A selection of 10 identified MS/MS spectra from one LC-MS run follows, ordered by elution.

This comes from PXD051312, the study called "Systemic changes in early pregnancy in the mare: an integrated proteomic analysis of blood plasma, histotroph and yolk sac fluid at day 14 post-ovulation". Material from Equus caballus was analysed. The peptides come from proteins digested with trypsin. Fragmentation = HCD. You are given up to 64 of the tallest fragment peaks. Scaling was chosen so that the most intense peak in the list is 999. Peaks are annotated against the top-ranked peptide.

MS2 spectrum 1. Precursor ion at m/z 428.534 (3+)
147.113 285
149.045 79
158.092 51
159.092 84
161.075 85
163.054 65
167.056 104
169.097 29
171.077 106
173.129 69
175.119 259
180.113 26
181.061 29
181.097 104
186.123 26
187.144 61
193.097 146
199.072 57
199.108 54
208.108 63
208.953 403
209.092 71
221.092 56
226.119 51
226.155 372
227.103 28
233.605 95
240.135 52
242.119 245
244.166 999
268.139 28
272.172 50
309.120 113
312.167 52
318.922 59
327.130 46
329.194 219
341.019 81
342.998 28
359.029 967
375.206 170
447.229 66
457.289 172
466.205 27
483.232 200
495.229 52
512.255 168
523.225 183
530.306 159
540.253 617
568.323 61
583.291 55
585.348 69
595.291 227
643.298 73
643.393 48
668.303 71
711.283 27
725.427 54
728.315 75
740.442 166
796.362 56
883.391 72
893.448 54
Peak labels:
ion	m/z
y1+	147.113
y2+	244.166
y3+	375.206
y5+	595.291
y2-H2O+	226.155
b2-H2O+	199.072
b3-H2O+	327.130
b4-H2O+	483.232
b4-H2O++	242.119
b5-H2O+	540.253
b7-H2O+	728.315
Peptide call: ESQRGMGYMPK [fairly high]
Chemical formula: C53H86N16O17S2; Source protein: Coronin (CORO1A, A0A9L0R8Q7); Protein's organism: Equus caballus; Observed mass: 1282.580 Da

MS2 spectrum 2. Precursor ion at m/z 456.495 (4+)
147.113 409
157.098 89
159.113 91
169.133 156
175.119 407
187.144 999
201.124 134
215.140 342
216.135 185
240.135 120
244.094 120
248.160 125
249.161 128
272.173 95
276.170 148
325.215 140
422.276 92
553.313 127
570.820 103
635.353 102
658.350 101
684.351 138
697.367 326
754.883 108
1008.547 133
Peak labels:
ion	m/z
y1+	147.113
y3+	422.276
y4+	553.313
y5+	684.351
y8+	1008.547
y12++	754.883
a2+	159.113
Peptide call: VSKNEEKPVQMMFKK [fairly high]
Chemical formula: C80H135N21O23S2; Source protein: Serpin B6 (SERPINB6, A0A9L0SEM8); Protein's organism: Equus caballus; Observed mass: 1821.951 Da

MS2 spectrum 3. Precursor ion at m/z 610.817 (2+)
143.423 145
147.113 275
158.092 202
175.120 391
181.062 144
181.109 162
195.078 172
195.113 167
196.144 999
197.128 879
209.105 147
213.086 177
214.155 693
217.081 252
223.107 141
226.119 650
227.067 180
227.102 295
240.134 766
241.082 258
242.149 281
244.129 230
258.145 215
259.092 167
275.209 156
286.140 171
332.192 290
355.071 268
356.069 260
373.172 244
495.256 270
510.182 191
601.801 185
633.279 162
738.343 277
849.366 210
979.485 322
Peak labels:
ion	m/z
y1+	147.113
y3+	332.192
y4+	495.256
y6+	738.343
y8+	979.485
b2+	242.149
y2-NH3+	258.145
y7-NH3+	849.366
a2+	214.155
Peptide call: QILQENYGQK [high]
Chemical formula: C53H85N15O18; Observed mass: 1219.619 Da

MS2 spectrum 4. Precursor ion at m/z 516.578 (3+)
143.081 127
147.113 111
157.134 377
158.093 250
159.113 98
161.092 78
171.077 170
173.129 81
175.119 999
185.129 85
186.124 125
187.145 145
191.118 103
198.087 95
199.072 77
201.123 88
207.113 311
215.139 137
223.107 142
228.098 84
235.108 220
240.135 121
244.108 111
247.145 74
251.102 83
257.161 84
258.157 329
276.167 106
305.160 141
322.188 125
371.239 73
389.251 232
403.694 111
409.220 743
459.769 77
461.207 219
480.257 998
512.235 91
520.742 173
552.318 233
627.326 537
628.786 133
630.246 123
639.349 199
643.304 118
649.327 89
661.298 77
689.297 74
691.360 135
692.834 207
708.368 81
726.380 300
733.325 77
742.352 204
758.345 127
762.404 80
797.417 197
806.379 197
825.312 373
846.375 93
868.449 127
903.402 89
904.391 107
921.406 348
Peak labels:
ion	m/z
y1+	175.119
y2+	322.188
y3+	409.220
y4+	480.257
y5+	627.326
y6+	742.352
y10++	628.786
y11++	692.834
b6+	806.379
b6++	403.694
b7+	921.406
b7++	461.207
y1-NH3+	158.093
y2-NH3+	305.160
b7-H2O+	903.402
SF-CO internal	207.113
SF internal	235.108
Peptide call: YKRENDDFASFR [high]
Chemical formula: C68H98N20O22; Source protein: Histidine-rich glycoprotein (hrg, A0A915VF08); Protein's organism: Equus caballus; Observed mass: 1546.712 Da
Likely interfering peptide: QSNGKYAASSYLTR/3 at m/z 515.93, with y2+ 276.167, y3+ 389.251, y4+ 552.318, y5+ 639.349, y6+ 726.380, y7+ 797.417, y8+ 868.449

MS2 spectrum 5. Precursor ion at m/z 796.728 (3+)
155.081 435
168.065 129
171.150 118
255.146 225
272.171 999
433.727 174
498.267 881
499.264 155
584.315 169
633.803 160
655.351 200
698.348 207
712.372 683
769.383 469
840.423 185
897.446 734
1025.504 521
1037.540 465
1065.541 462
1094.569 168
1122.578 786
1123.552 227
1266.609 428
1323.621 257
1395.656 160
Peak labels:
ion	m/z
y2+	272.171
y4+	498.267
y6+	698.348
y7+	769.383
y8+	840.423
y9+	897.446
y11+	1025.504
y14+	1266.609
y14++	633.803
y15+	1323.621
b6+	584.315
b7+	655.351
b8+	712.372
b10++	433.727
b13+	1065.541
b14+	1122.578
y2-NH3+	255.146
a14+	1094.569
GP internal	155.081
Peptide call: LRGDAAAGPGAGAGPGSGAGAAAEPEPR [fairly high]
Chemical formula: C98H158N34O36; Source protein: Nucleoredoxin (NXN, A0A3Q2H033); Protein's organism: Equus caballus; Observed mass: 2387.162 Da

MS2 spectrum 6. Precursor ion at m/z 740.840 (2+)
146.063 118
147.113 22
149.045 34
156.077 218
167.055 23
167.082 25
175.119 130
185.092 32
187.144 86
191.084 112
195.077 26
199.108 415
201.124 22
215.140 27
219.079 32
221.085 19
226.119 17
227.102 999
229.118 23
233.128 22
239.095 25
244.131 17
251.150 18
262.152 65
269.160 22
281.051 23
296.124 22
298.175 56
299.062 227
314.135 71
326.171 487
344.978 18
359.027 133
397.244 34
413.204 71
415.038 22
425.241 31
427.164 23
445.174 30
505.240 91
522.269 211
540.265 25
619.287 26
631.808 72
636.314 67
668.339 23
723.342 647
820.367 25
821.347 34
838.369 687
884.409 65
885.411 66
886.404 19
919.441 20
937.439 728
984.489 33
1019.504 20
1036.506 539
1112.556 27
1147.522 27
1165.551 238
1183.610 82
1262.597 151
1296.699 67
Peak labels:
ion	m/z
y1+	175.119
y2+	262.152
y4+	522.269
y5+	636.314
y6+	723.342
y7+	838.369
y8+	937.439
y9+	1036.506
y10+	1165.551
y11+	1262.597
y11++	631.808
b2+	219.079
b4+	445.174
y4-NH3+	505.240
y5-NH3+	619.287
y7-H2O+	820.367
y7-NH3+	821.347
b4-H2O+	427.164
a2+	191.084
SP-H2O internal	167.082
SP internal	185.092
PE-CO internal	199.108
EV-CO internal	201.124
PE internal	227.102
EV internal	229.118
SPE-H2O internal	296.124
SPE internal	314.135
PEV internal	326.171
SPEV internal	413.204
PEVV internal	425.241
PEVVD internal	540.265
Peptide call: MSPEVVDSNPYSR [high]
Chemical formula: C62H97N17O23S; Observed mass: 1479.665 Da

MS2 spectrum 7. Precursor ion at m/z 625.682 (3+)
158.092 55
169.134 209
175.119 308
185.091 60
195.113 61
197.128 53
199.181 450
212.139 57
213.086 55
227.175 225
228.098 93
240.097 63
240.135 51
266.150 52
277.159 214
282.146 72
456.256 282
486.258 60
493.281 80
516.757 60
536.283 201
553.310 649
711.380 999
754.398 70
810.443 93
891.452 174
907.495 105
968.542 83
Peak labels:
ion	m/z
y1+	175.119
y4+	456.256
y5+	553.310
y5++	277.159
y7+	711.380
y8+	810.443
y9+	907.495
b2+	227.175
b8+	968.542
y1-NH3+	158.092
y5-NH3+	536.283
a2+	199.181
PV-CO internal	169.134
PS internal	185.091
PP internal	195.113
PV internal	197.128
APP internal	266.150
PPS internal	282.146
EKLD internal	486.258
Peptide call: ILQEKLDQPVSAPPSPR [fairly high]
Chemical formula: C83H139N23O26; Source protein: Coiled-coil domain containing 6 (CCDC6, A0A9L0S9Z4); Protein's organism: Equus caballus; Observed mass: 1874.024 Da

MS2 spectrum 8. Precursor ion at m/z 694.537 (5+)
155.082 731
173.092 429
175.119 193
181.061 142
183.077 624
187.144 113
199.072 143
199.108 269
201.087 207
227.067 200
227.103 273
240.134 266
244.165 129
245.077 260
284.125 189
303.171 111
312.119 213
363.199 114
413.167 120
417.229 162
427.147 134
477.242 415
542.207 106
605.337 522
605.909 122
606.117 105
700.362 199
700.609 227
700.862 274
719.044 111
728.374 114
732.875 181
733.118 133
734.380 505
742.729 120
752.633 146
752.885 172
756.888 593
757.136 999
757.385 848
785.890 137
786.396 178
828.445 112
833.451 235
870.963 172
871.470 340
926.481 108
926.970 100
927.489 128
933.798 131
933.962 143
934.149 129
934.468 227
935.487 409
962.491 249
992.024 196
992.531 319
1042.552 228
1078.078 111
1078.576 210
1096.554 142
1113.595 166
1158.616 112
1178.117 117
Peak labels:
ion	m/z
y1+	175.119
y3+	363.199
y4+	477.242
y5+	605.337
y5++	303.171
y6+	734.380
y7+	833.451
y7++	417.229
y8+	962.491
y10+	1158.616
y15++	870.963
y16++	935.487
y17++	992.024
y18++	1042.552
y19++	1078.078
y19+++	719.044
y20++	1113.595
y20+++	742.729
y21++	1178.117
y22+++	828.445
y23+++	871.470
b2+	201.087
b5+	542.207
y16-H2O++	926.481
y16-NH3++	926.970
b2-H2O+	183.077
b3-H2O+	312.119
b4-H2O+	427.147
a2+	173.092
PE-CO internal	199.108
ED-H2O internal	227.067
PE internal	227.103
ED internal	245.077
PEG internal	284.125
AEDP internal	413.167
y17++ 13C	992.531
y19++ 13C	1078.576
Peptide call: EAEDPEGEEKEAATLESERPLPVEVEKNSTR [high]
Chemical formula: C144H234N40O59; Source protein: Heparin binding growth factor (HDGF, F6ZN26); Protein's organism: Equus caballus; Observed mass: 3467.649 Da

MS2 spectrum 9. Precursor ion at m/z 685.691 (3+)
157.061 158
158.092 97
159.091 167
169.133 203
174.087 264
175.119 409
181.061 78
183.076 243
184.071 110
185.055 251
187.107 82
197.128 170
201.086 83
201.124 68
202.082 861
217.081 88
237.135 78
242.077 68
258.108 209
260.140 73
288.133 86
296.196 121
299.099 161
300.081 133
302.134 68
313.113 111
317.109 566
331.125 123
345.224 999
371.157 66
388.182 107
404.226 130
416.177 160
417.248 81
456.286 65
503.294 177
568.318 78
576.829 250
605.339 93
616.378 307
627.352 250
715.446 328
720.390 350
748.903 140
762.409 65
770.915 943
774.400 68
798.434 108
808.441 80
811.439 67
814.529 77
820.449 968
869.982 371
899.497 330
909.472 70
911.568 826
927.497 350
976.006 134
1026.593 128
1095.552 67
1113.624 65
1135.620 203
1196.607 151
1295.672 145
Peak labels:
ion	m/z
y1+	175.119
y3+	345.224
y9+	899.497
y11++	576.829
y12++	627.352
y13++	720.390
y14++	770.915
y15++	820.449
y16++	869.982
y17++	927.497
b2+	202.082
b3+	317.109
b4+	416.177
y1-NH3+	158.092
y11-NH3+	1135.620
y11-NH3++	568.318
y14-NH3++	762.409
y15-H2O++	811.439
b2-H2O+	184.071
b2-NH3+	185.055
b3-H2O+	299.099
b3-NH3+	300.081
a2+	174.087
a4+	388.182
VT internal	201.124
TW-CO internal	260.140
TW internal	288.133
SDV internal	302.134
immonium W	159.091
Peptide call: NSDVVTWTPRPGATLDLGR [high]
Chemical formula: C89H143N27O29; Observed mass: 2054.051 Da

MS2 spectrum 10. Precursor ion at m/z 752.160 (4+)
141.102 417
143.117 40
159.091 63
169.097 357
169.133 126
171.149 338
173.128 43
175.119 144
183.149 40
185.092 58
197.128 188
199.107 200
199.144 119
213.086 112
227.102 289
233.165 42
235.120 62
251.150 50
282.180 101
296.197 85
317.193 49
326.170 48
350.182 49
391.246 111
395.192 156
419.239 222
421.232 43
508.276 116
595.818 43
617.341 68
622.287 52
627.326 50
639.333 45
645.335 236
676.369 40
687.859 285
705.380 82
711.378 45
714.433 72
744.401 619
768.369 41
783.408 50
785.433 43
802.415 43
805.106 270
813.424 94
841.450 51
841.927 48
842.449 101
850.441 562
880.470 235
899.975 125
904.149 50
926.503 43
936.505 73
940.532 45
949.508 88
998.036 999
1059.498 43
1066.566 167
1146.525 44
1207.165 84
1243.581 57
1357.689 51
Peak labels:
ion	m/z
y1+	175.119
y3+	317.193
y11++	595.818
y12++	639.333
y13++	687.859
y14++	744.401
y16++	850.441
y17++	899.975
y18++	949.508
y19++	998.036
y20++	1066.566
y20+++	711.378
y23+++	805.106
y25+++	880.470
y26+++	904.149
y27+++	936.505
b2+	199.144
b3+	296.197
y7-NH3+	783.408
y13-NH3+	1357.689
y16-NH3++	841.927
a2+	171.149
PA-CO internal	141.102
PA internal	169.097
VP-CO internal	169.133
PS internal	185.092
VP internal	197.128
PT internal	199.107
PD internal	213.086
PE internal	227.102
HP internal	235.120
LH internal	251.150
PAL internal	282.180
PDL internal	326.170
PAPE internal	395.192
PALH internal	419.239
PEPAL internal	508.276
PEPALH internal	645.335
Peptide call: VVPAPEPALHPVVPDLPSSGVFPTREAAR [high]
Chemical formula: C137H217N37O39; Source protein: UMP-CMP kinase 2, mitochondrial (CMPK2, F6PQ62); Protein's organism: Equus caballus; Observed mass: 3004.611 Da